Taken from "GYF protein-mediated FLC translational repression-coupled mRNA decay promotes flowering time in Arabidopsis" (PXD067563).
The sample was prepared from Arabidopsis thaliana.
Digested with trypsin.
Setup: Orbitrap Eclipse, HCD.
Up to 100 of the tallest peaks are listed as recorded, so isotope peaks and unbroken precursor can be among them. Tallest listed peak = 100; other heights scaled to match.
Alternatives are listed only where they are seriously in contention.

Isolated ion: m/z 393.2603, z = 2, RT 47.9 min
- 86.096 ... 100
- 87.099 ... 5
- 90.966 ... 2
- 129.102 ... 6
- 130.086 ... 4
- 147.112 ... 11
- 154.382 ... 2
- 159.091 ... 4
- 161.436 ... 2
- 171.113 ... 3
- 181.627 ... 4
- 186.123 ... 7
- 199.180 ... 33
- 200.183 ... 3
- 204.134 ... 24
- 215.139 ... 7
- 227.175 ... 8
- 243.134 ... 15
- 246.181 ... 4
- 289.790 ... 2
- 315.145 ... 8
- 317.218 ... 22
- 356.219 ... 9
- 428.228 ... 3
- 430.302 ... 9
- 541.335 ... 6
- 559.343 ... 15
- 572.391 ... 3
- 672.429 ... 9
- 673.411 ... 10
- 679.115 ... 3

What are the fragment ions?
86.096 immonium L/I, 87.099 immonium L/I+i, 129.102 y1-18, 130.086 y1-17, 147.112 y1, 171.113 internal LG, 186.123 y2-18, 199.180 a2, 200.183 a2+i, 204.134 y2, 215.139 internal LE-28, 227.175 b2, 243.134 internal LE, 317.218 y3, 356.219 b3, 430.302 y4, 541.335 y5-18, 559.343 y5, 672.429 y6

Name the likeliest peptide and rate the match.
LLEILGK, probability 90%; or LLELLGK, probability 5%
The sequence fits with Ile and with Leu.

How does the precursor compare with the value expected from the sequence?
The expected m/z is 393.2602, making the error +0.3 ppm.

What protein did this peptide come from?
Translocase of chloroplast 34, chloroplastic (TOC34, Q38906), residues 24 to 30; number of other genes with the same peptide: 6.

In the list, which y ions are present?
y1, y2, y3, y4, y5 and y6.